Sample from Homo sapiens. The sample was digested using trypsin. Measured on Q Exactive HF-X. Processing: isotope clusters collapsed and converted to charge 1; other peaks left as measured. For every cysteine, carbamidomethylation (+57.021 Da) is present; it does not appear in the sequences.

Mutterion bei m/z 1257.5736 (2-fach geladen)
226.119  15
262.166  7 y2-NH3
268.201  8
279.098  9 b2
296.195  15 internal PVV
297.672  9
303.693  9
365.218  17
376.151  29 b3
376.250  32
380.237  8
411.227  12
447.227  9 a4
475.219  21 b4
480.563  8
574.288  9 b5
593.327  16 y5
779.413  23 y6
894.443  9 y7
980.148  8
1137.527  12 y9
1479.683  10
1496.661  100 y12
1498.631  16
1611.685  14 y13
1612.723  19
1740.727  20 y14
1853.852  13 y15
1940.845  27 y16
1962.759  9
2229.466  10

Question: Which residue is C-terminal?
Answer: K = lysine.

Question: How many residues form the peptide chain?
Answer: 21 amino acid residues.

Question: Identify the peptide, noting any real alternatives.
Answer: {"DYPVVSIEDPFDQDDWGAWQK(+4)": "99%"}

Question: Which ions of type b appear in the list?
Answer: b2, b3, b4 and b5.

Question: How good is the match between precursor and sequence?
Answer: The m/z should be 1257.5735 in theory, so the error is +0.1 ppm.